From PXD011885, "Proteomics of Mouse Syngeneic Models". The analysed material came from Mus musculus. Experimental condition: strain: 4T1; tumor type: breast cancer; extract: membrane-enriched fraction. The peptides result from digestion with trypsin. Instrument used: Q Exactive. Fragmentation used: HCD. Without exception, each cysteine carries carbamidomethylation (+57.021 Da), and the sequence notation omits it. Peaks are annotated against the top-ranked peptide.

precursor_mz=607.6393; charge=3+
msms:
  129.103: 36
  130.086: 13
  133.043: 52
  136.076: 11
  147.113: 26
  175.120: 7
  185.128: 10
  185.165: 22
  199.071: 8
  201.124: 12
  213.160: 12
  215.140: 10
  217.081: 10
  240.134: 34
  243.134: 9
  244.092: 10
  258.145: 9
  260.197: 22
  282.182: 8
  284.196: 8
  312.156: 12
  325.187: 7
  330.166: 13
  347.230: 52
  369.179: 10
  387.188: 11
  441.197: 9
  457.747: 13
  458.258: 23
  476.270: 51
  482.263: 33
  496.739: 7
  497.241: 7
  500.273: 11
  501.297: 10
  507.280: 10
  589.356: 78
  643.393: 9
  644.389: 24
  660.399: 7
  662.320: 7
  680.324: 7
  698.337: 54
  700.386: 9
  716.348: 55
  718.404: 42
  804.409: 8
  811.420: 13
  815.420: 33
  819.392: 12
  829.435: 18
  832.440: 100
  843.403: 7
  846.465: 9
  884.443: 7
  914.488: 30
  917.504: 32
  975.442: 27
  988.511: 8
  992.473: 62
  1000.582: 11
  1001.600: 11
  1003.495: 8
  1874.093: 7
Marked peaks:
y7 832.440
y5 589.356
y8 992.473
b6 716.348
b6-H2O 698.337
y3 347.230
Imm-C(cam) 133.043
y4 476.270
y6 718.404
y1-H2O 129.103
b2-H2O 240.134
b4-H2O 482.263
y7-NH3 815.420
y8-NH3 975.442
y1 147.113
y4-H2O 458.258
y2 260.197
b7 829.435
y1-NH3 130.086
int ITD 330.166
b7-H2O 811.420
int ITD-H2O 312.156
int SL 201.124
b3 387.188
b4 500.273
int IT 215.140
int NE 244.092
int TD 217.081
b3-H2O 369.179
y6-H2O 700.386
int EI 243.134
b2 258.145
int TD-H2O 199.071
y8 2+ M+1 497.241
y8 2+ 496.739
Match: EKEITDLCNELESLK
Confidence: 99%
Modified residues: only the fixed ones
Elemental formula: C76H129N19O30S
Precursor mass error: +4.8 ppm
Intensity explained: 75%
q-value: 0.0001
Neutral mass: 1819.896 Da